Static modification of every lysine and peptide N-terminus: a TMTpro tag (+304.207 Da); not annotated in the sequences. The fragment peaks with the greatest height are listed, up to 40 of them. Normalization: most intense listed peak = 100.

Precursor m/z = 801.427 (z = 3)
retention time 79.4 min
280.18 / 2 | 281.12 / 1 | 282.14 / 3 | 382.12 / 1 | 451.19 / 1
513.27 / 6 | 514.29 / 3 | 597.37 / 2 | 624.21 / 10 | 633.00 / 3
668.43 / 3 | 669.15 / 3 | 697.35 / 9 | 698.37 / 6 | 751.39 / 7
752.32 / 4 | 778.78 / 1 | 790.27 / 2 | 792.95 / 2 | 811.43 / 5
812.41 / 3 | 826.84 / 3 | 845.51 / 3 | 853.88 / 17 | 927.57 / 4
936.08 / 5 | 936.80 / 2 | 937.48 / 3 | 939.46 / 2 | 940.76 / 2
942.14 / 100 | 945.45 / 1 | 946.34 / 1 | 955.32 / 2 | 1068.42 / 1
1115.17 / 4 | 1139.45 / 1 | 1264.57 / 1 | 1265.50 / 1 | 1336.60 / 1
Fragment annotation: 853.88 b13++, 624.21 b9-H2O++ or b9-NH3++, 697.35 y6, 751.39 b4, 513.27 y4, 811.43 y7, 752.32 b4 isotope, 668.43 b10++, 633.00 b9++, 812.41 y7 isotope, 826.84 y15++, 514.29 y4 isotope, 939.46 y8
Best candidate: VAYIPDETAAQQNPSPQLR, probable
Calculated monoisotopic mass: 2401.2562 Da
Share of listed intensity explained: 32%
Backbone bonds with an ion: 7 of 18
Precursor neutral mass: 2401.259 Da

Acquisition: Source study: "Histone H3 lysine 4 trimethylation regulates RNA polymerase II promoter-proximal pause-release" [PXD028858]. The specimen is from Mus musculus. Conditions of this sample: strain: E14 embryonic stem cells, DPY30-mAID; material: cells; extract: immunoprecipitate; mixed conditions: vehicle (DMSO) 0 h and auxin 8 h; anti-RNA polymerase II and IgG control pull-downs. The proteins underwent trypsin digestion. Spectra were acquired by CID fragmentation; the instrument was Orbitrap Fusion Lumos. Fragment m/z values are accurate only to about 0.5.